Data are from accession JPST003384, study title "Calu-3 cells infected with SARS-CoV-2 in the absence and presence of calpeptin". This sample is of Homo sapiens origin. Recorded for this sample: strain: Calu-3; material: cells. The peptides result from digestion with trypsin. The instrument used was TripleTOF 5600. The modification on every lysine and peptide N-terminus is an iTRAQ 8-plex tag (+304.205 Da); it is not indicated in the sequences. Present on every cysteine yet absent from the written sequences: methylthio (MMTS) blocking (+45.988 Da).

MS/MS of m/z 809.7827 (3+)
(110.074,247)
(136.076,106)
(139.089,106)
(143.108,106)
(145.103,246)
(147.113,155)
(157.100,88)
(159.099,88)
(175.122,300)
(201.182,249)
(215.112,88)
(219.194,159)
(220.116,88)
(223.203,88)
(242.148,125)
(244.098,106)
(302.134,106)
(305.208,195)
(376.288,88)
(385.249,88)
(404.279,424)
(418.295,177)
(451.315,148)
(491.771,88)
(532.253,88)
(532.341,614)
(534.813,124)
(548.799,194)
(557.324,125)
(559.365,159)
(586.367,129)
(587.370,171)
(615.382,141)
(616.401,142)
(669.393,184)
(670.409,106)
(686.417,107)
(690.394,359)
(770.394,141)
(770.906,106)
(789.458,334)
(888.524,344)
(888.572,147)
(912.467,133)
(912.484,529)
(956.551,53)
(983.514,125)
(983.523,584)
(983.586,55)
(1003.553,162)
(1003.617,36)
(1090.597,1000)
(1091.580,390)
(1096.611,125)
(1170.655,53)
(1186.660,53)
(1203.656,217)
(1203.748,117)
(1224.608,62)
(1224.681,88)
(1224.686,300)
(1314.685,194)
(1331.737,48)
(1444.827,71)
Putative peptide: VQHQDALQISDVVMASLLR (confidence 99%)
Mods: only the fixed ones | Formula: C98[13C]7H179N30[15N]O32S | Monoisotopic mass: 2426.3258 Da | Intensity explained: 54% | Cleavages seen: 13 of 18 | Source protein: Importin subunit beta-1 (KPNB1, Q14974) | Species: Homo sapiens | Order taken from the database: Q4-D5, A15-R19
Ions assigned: 110.074 is imm. H, 242.148 is internal LQ, 302.134 is internal SDV, 376.288 is a1+, 404.279 is b1+, 532.341 is b2+, 548.799 is b7++, 559.365 is y5+, 669.393 is b3+, 690.394 is y6+, 770.394 is b11++, 789.458 is y7+, 888.524 is y8+, 912.484 is b5+, 983.523 is b6+, 1003.553 is y9+, 1090.597 is y10+, 1096.611 is b7+, 1186.660 is y11-NH3+, 1203.656 is y11+, 1224.681 is b8+, 1314.685 is y12-NH3+, 1331.737 is y12+, 1444.827 is y13+